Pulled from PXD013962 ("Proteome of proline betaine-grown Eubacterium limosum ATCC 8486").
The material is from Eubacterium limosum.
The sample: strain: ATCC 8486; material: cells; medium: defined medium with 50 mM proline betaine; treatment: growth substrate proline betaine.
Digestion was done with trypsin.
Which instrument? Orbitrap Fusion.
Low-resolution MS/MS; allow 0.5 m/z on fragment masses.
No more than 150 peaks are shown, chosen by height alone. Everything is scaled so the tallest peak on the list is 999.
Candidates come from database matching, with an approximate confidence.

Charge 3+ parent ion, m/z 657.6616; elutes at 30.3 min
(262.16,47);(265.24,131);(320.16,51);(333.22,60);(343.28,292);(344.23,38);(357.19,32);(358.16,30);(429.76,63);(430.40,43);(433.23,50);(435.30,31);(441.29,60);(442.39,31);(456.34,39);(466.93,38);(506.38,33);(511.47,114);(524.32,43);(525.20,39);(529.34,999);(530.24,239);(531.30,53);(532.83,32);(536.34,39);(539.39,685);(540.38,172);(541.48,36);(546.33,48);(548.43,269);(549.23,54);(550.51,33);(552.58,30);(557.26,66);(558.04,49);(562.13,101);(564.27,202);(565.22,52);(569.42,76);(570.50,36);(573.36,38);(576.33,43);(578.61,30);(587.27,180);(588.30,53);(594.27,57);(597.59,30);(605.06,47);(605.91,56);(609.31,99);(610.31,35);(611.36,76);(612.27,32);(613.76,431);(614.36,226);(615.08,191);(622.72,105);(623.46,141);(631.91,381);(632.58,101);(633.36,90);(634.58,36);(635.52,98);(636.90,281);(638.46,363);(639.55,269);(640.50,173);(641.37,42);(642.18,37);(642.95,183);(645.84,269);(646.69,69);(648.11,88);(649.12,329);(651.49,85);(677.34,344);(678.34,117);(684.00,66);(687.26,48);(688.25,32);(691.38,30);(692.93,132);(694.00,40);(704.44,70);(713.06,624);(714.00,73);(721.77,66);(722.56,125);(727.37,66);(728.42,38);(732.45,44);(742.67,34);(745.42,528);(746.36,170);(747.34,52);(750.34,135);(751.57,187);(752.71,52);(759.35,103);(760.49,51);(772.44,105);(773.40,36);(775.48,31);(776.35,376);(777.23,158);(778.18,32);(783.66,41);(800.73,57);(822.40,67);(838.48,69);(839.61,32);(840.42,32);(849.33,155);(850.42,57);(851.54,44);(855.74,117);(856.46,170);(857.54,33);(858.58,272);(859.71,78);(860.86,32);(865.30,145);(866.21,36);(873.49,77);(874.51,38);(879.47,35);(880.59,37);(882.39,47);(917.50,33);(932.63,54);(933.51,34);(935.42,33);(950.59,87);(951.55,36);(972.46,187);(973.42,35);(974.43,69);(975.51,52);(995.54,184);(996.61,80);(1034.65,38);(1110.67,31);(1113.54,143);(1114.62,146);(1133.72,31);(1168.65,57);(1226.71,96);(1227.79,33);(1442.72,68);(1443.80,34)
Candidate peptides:
- LESEGAYVTYLSEPVASR (firm, 99%)
Formula: C87H135N21O31; Monoisotopic mass: 1969.9633 Da; Backbone bonds with an ion: 10 of 17; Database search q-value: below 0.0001; Observed mass: 1969.963 Da
Peak labels:
y_2	262.16
y_3	333.22
y_5	529.34
y_5++	265.24
y_7	745.42
y_8	858.58
y_9++	511.47
y_10++	562.13
y_12++	692.93
y_16++	865.30
b_6	587.27
b_7	750.34
b_8	849.33
b_9	950.59
b_10	1113.54
b_11	1226.71
b_11++	613.76
b_13	1442.72
b_16++	855.74
b_10-H2O++	548.43
b_13-H2O++	713.06
y_5 M+1	530.24
b_6 M+1	588.30
y_7 M+1	746.36
b_8 M+1	850.42
y_8 M+1	859.71
b_9 M+1	951.55
b_11 M+1	1227.79
b_13 M+1	1443.80